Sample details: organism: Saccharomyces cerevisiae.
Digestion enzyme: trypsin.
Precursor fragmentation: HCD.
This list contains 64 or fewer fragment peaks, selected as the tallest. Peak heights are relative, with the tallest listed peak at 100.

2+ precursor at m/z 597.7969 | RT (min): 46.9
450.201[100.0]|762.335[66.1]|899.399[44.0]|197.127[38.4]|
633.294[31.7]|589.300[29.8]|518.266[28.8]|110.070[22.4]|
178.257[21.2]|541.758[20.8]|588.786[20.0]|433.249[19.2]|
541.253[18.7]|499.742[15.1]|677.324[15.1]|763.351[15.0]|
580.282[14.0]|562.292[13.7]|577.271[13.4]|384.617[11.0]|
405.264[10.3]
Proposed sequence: (+26)-LGVHEDTQNR, likely
Neutral mass: 1193.579 Da
Peak labels:
m/z 518.27: y4
m/z 633.29: y5
m/z 762.34: y6
m/z 899.40: y7
m/z 450.20: y7++
m/z 499.74: y8++
m/z 197.13: b2
m/z 433.25: b4
m/z 562.29: b5
m/z 677.32: b6
m/z 588.79: parent-H2O++
m/z 110.07: immonium H